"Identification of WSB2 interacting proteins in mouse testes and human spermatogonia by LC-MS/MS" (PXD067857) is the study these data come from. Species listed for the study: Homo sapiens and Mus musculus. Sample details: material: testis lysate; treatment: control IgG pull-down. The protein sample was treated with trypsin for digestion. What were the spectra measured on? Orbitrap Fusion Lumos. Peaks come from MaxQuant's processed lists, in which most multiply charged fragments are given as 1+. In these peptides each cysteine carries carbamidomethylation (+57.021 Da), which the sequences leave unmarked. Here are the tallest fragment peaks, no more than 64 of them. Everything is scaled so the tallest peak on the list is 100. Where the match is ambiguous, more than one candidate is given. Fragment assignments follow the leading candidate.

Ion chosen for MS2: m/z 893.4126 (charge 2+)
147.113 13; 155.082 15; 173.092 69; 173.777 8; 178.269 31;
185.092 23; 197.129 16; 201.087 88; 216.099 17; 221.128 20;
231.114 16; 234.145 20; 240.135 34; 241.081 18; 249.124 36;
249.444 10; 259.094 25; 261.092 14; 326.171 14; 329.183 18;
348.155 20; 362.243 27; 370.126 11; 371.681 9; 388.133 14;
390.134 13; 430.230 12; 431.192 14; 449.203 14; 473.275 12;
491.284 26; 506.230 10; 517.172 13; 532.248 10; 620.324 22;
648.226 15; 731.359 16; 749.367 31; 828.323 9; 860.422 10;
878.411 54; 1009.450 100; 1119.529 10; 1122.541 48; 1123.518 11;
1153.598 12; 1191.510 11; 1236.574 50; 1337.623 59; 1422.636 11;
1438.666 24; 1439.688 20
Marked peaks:
147.11 → y1
173.09 → a2
201.09 → b2
216.10 → internal-TN
221.13 → internal-FT-CO
231.11 → internal-FT-H2O
234.15 → y2
241.08 → internal-EE-H2O
249.12 → internal-FT
259.09 → internal-EE
261.09 → internal-ME
329.18 → internal-TNL
348.16 → b3
362.24 → y3
370.13 → internal-EEE-H2O
388.13 → internal-EEE
390.13 → internal-MEE
430.23 → internal-TTNL
431.19 → b4-H2O
449.20 → b4
473.28 → y4-H2O
491.28 → y4
620.32 → y5
731.36 → y6-H2O
749.37 → y6
878.41 → y7
1009.45 → y8
1122.54 → y9
1236.57 → y10
1337.62 → y11
1438.67 → y12
Proposed sequence: AEFTTNLMEEEEKSK (0.99)
Modified residues: none; Precursor mass error: -1.8 ppm; Matched intensity: 75%; Bonds covered: 13 of 14; Taxon: Mus musculus; Peptide ends: one end was not made by the enzyme